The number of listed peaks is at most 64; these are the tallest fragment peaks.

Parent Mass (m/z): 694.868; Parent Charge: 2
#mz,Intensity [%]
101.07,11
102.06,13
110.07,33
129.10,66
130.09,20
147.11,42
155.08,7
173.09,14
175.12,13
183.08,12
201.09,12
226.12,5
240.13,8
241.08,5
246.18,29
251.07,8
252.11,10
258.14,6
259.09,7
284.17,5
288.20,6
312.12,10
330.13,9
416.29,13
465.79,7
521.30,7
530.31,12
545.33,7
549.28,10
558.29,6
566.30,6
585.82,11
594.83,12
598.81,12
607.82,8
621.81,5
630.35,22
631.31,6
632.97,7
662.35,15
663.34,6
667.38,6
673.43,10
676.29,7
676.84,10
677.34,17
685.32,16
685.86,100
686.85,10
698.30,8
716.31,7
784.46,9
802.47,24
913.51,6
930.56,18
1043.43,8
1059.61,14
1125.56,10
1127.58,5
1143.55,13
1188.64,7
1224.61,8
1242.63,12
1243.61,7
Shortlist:
1. EAEEKEKEGIVK | 0.99
Modified residues: none | Chemical formula: C59H101N15O23 | Calculated mass: 1387.7195 Da | Intensity explained: 69% | Precursor neutral mass: 1387.721 Da | Residues the ladder does not order: G9-I10
Identified fragments:
a1 102.06
y1-H2O 129.10
y1-NH3 130.09
y1 147.11
a2 173.09
b2-H2O 183.08
b2 201.09
int(EK-H2O) 240.13
int(EE-H2O) 241.08
y2 246.18
int(EK) 258.14
int(EE) 259.09
b3-H2O 312.12
b3 330.13
y4 416.29
y8^2+ 465.79
y9-H2O^2+ 521.30
y9^2+ 530.31
y5 545.33
y10-H2O^2+ 585.82
y10^2+ 594.83
b11^2+ 621.81
y11^2+ 630.35
y6 673.43
prec-H2O^2+ 685.86
b6-H2O 698.30
b6 716.31
y7-H2O 784.46
y7 802.47
y8 930.56
y9 1059.61
b10-H2O 1125.56
b10 1143.55
y10 1188.64
b11-H2O 1224.61
b11 1242.63

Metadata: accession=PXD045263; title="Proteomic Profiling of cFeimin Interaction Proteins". Biological source: Homo sapiens. Conditions of this sample: strain: HSkMC; material: skeletal muscle cells; genotype: overexpression of Flag-tagged cFeimin; treatment: adenoviral infection; bait Flag-cFeimin; time: 48 h differentiation; extract: anti-Flag (DYKDDDK) agarose pull-down; fraction: gel region 75-150 kDa. Digestion was done with trypsin. Instrument = Orbitrap Fusion; fragmentation = HCD.